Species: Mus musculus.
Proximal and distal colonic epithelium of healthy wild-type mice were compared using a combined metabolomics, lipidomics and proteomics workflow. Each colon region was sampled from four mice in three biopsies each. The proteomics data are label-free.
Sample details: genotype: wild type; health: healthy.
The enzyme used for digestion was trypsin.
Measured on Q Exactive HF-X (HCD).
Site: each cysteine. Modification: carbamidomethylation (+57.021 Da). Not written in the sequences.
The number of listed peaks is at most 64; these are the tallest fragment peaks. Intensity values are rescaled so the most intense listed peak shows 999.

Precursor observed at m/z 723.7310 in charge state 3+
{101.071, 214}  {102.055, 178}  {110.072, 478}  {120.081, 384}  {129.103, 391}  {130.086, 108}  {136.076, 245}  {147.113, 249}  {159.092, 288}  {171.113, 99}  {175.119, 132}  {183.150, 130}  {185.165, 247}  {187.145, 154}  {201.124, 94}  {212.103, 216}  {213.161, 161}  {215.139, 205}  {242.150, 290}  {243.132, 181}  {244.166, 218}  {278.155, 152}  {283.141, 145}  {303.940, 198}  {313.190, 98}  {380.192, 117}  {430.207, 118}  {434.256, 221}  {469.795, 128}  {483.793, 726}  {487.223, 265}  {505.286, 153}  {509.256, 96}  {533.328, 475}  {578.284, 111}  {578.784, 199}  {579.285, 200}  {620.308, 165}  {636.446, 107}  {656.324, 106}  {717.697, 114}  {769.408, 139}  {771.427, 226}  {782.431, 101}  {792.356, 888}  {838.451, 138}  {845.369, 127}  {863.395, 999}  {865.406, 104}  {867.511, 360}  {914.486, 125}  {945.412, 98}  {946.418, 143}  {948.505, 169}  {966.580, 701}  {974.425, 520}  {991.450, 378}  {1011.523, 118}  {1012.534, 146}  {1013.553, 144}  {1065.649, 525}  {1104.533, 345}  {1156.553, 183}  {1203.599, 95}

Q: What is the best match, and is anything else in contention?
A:
#1 NPAFKPVLVVIQAGDDNLMK (prob. 99%)

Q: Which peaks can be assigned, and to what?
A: 101.071 immonium Q | 120.081 immonium F | 129.103 y1-H2O+ | 130.086 y1-NH3+ | 147.113 y1+ | 185.165 int. VL-CO | 212.103 b2+ | 213.161 int. VL | 242.150 int. IQ | 278.155 y2+ | 283.141 b3+ | 313.190 int. IQA | 430.207 b4+ | 434.256 b8++ | 483.793 b9++ | 487.223 y9-H2O++ | 505.286 y4+ | 533.328 b10++ | 620.308 y5+ | 792.356 y7+ | 863.395 y8+ | 867.511 b8+ | 966.580 b9+ | 974.425 y9-NH3+ | 991.450 y9+ | 1065.649 b10+ | 1104.533 y10+ | 1203.599 y11+

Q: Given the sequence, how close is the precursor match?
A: The error is +2.2 ppm relative to the theoretical m/z of 723.7294.

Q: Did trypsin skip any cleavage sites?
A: There are none.

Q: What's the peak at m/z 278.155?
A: m/z 278.155 represents y2+, namely the last 2 residues (MK), charge 1+.